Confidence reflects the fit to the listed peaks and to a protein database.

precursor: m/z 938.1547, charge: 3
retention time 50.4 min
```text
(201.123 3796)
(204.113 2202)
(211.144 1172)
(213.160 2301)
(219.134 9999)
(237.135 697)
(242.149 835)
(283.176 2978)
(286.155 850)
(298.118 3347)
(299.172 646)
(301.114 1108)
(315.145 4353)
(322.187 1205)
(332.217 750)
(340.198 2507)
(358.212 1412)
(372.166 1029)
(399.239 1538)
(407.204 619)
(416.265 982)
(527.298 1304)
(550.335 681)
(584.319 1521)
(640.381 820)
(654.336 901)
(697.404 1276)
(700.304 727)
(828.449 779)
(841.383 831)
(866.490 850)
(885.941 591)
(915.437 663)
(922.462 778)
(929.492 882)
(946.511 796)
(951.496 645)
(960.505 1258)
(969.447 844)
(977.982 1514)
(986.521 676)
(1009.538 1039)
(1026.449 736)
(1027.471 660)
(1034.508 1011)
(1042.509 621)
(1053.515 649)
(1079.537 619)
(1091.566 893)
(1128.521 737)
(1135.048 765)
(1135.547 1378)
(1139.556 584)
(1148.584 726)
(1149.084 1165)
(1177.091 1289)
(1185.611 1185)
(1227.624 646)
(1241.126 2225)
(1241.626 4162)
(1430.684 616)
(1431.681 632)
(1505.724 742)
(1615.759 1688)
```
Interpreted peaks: y2 219.134, y3 332.217, b2 213.160, b3 399.239, b4 527.298, b5 584.319, b8 866.490, b19(2+) 1009.538, b21(2+) 1148.584, b22(2+) 1177.091, b23(2+) 1241.126, y2-H2O 201.123, b9-NH3 946.511, b18-NH3(2+) 951.496, internal PGK 283.176, internal GQL 299.172, internal DGQ 301.114, internal GPGK 340.198, internal PLF 358.212, internal WQG 372.166, internal PATH 407.204, internal PGKPLF 640.381, b21(2+) 13C 1149.084, b23(2+) 13C 1241.626
Match: IVWQGPGKPLFMTGPATHVYDGQLSI (highly likely, 90%)
PTMs: none
Monoisotopic mass: 2811.4418 Da
Error: +0.2 ppm
Bonds covered: 10 of 25
Source protein: Diaminopimelate epimerase (dapF, B6EP85)
Species: Aliivibrio salmonicida
Neutral mass: 2811.442 Da
Residues whose order the peaks leave open: I1-V2, P6-K8, P9-V19, Y20-D21, S25-I26

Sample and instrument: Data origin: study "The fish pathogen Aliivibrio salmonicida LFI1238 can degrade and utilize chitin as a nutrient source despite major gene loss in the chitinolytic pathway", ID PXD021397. Taxon: Aliivibrio salmonicida LFI1238. Cultures in minimal medium with 1% beta-chitin harvested at mid-exponential phase; supernatant, pellet and chitin-bound fractions; BugBuster lysis, TCA precipitation, short SDS-gel cleanup, in-gel trypsin digestion, C18 ZipTip; label-free LC-MS/MS on Q Exactive. Conditions of this sample: strain: LFI1238; medium: minimal medium with 1% beta-chitin as sole carbon source; time: mid-exponential phase. Digestion enzyme: trypsin. Fragmentation by HCD; spectra measured on Q Exactive.